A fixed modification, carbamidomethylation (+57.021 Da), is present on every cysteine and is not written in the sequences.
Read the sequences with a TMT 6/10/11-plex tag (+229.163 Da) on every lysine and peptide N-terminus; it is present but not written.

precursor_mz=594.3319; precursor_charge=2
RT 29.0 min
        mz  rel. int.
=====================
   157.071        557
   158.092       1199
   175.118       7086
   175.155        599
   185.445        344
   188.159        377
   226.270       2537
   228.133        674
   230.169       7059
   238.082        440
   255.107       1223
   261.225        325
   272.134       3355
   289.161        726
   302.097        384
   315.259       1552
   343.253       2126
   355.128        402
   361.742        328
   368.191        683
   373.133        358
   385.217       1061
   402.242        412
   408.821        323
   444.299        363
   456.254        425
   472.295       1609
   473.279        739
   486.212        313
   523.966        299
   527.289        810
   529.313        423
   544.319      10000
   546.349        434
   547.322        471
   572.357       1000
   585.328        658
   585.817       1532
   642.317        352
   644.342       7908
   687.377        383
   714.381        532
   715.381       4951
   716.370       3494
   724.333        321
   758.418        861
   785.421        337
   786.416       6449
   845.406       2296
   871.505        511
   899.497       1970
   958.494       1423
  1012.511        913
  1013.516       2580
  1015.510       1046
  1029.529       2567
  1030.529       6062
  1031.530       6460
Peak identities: y1 (175.118); y2 (289.161); y3 (402.242); y4 (473.279); y5 (544.319); y7 (716.370); y8 (845.406); b1 (343.253); b2 (472.295); b3 (529.313); b4 (644.342); b5 (715.381); b6 (786.416); b7 (899.497); y1-17 (158.092); y2-17 (272.134); y3-17 (385.217); y4-17 (456.254); y5-17 (527.289); y6-17 (642.317); a1 (315.259); a2 (444.299); a6 (758.418); a7 (871.505); precursor-18(2+) (585.328); precursor-17(2+) (585.817); int LN (228.133); int EGD (302.097); int EGDA (373.133); whole tag (230.169)
Suggested sequence: LEGDAALNR
ID confidence: 0.99
PTMs: only the fixed ones
Elemental formula: C47[13C]4H87N14[15N]O17
Backbone bonds with an ion: 8 of 8
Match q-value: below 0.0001
Protein match: Protein SGT1 homolog (SUGT1, Q9Y2Z0)
Residues: 303-311
Organism: Homo sapiens
Measured neutral mass: 1186.649 Da
Order not shown by the fragments: none

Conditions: Biological source: Homo sapiens. Digestion protease: trypsin. MS2 spectra: HCD, acquired on Orbitrap Fusion.